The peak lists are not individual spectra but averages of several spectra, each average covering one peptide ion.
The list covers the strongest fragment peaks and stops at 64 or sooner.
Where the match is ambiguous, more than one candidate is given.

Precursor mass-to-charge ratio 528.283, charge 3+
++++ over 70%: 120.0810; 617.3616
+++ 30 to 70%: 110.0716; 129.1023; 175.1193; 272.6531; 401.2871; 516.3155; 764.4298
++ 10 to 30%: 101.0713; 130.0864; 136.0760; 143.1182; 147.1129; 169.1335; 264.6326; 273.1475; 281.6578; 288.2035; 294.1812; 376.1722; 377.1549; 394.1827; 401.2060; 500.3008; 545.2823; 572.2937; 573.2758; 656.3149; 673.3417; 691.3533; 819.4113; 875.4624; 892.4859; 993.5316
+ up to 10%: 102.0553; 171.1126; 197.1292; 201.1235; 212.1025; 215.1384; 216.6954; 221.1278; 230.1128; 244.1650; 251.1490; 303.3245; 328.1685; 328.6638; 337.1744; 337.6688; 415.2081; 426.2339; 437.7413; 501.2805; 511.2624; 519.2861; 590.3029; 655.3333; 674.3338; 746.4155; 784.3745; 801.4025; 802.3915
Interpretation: QQHPVTQFTDLLR (prob. 0.99)
Matched intensity: 68%
Bonds covered: 9 of 12
Residues the ladder does not order: Q1-H3, P4-V5
Fragment ions: a1 at 101.0713 | immonium H at 110.0716 | immonium F at 120.0810 | int. PV-CO at 169.1335 | y1 at 175.1193 | int. PV at 197.1292 | int. VT at 201.1235 | int. TQ-H2O at 212.1025 | int. TQ at 230.1128 | y2 at 288.2035 | b6-H2O++ at 337.1744 | b6-NH3++ at 337.6688 | b3-H2O at 376.1722 | b3-NH3 at 377.1549 | b3 at 394.1827 | b7-H2O++ at 401.2060 | y3 at 401.2871 | int. PVTQ at 426.2339 | y7-H2O++ at 437.7413 | y4 at 516.3155 | b5-H2O at 572.2937 | b5-NH3 at 573.2758 | b5 at 590.3029 | y5 at 617.3616 | b6-H2O at 673.3417 | b6-NH3 at 674.3338 | b6 at 691.3533 | y6-H2O at 746.4155 | y6 at 764.4298 | b7-H2O at 801.4025 | b7-NH3 at 802.3915 | b7 at 819.4113 | y7-NH3 at 875.4624 | y7 at 892.4859 | y8 at 993.5316

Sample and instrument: Material from Escherichia coli was analysed. Fragmentation method: HCD.